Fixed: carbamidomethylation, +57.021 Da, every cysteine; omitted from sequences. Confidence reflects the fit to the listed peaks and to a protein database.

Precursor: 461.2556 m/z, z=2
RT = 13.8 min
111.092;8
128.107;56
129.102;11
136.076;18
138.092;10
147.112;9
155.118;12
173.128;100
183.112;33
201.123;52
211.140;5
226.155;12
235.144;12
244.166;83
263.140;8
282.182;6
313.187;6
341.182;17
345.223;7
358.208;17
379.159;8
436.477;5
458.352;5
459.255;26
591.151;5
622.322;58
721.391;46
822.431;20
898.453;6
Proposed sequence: VTVYTNPK 99%
Mods: none
Calculated monoisotopic mass: 920.4967 Da
Matched intensity: 81%
Bond coverage: 7 of 7
Source protein: Leukocyte cell-derived chemotaxin-2 isoform X1 (LOC106604583, A0A1S3RSY3)
Protein positions: 124-131
Order not fixed by the main ion series: none
Peak annotations:
| m/z | ion |
|---|---|
| 147.112 | y1 |
| 244.166 | y2 |
| 358.208 | y3 |
| 459.255 | y4 |
| 622.322 | y5 |
| 721.391 | y6 |
| 822.431 | y7 |
| 201.123 | b2 |
| 129.102 | y1-H2O |
| 226.155 | y2-H2O |
| 341.182 | y3-NH3 |
| 183.112 | b2-H2O |
| 282.182 | b3-H2O |
| 173.128 | a2 |
| 235.144 | int. VY-CO |
| 263.140 | int. VY |
| 379.159 | int. YTN |
| 136.076 | Imm-Y |

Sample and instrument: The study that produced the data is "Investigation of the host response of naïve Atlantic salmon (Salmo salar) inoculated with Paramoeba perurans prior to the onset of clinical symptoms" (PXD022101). Sample: Salmo salar. Conditions of this sample: material: blood serum. The enzyme used for digestion was trypsin. The spectra come from Q Exactive, and fragmentation was by HCD.